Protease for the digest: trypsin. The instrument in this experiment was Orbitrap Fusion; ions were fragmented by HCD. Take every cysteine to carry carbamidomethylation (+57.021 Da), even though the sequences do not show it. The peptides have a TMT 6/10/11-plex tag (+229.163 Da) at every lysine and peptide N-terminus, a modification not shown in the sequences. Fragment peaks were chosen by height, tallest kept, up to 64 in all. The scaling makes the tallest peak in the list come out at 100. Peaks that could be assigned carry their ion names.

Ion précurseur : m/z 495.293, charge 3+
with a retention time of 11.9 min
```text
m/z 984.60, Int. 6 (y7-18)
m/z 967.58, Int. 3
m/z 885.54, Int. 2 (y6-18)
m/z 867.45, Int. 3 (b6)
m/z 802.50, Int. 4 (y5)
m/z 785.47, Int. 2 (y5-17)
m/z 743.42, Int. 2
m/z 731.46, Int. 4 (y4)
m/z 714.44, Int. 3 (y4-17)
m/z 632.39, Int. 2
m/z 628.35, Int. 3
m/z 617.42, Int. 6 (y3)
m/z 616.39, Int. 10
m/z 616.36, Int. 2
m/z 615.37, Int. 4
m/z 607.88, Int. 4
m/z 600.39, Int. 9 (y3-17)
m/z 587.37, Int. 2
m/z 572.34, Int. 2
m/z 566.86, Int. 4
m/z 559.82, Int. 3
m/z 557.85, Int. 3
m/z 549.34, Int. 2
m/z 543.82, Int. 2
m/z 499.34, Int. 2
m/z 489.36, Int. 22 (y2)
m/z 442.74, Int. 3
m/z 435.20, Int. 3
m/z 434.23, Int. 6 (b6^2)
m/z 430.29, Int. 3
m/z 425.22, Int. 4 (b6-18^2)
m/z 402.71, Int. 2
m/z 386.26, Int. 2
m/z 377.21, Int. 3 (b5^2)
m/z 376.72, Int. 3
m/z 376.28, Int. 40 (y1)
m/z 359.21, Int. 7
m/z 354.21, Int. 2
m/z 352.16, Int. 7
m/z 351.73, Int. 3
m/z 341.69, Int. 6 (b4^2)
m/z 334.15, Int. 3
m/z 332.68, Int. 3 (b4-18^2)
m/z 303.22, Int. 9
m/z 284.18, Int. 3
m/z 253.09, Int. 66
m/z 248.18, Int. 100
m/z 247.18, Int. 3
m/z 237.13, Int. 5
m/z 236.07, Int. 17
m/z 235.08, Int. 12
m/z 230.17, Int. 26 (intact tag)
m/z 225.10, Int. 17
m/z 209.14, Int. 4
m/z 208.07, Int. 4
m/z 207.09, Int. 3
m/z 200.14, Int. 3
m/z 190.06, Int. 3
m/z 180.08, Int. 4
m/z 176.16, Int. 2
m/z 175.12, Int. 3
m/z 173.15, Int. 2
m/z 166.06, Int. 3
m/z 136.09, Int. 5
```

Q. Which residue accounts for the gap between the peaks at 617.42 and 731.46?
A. That is a gap of 114.04, so it matches asparagine (N) (residue mass 114.04).

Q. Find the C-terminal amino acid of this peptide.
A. Lysine, symbol K.

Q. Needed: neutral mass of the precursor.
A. M = (m/z − 1.00728) × 3 = 1482.857 Da.

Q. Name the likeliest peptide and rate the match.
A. DHVTANQLK
Est. probability: 99%

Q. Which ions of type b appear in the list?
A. b4, b5 and b6.

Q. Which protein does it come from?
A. Neurobeachin (Nbea, A0A8I6AP41), residues 2021 to 2029.